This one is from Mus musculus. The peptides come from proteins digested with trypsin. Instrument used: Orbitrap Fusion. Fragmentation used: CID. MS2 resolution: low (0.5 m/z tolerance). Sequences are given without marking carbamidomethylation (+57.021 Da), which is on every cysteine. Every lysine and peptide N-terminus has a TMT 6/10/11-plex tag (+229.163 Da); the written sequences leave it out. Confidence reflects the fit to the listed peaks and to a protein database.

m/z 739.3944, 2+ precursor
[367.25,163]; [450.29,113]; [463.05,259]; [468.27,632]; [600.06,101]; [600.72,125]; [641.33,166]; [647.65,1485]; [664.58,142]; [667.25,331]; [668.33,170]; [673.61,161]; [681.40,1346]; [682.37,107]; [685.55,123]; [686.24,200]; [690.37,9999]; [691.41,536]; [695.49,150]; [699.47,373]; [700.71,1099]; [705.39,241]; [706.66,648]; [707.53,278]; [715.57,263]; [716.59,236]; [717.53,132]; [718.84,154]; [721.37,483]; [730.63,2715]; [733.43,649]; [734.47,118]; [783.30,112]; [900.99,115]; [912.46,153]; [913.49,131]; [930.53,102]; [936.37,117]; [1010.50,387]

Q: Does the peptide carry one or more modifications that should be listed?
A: Yes, list phosphorylation on S5.

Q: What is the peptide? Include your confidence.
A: HTPVS(ph)PSSK
ID confidence: fairly high
Alternatives: none found

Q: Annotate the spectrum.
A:
1010.50 y7
468.27 b2
733.43 b5-98
690.37 p-98^2
730.63 p-18^2
734.47 b5-98 isotope

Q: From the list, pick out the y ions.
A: y7.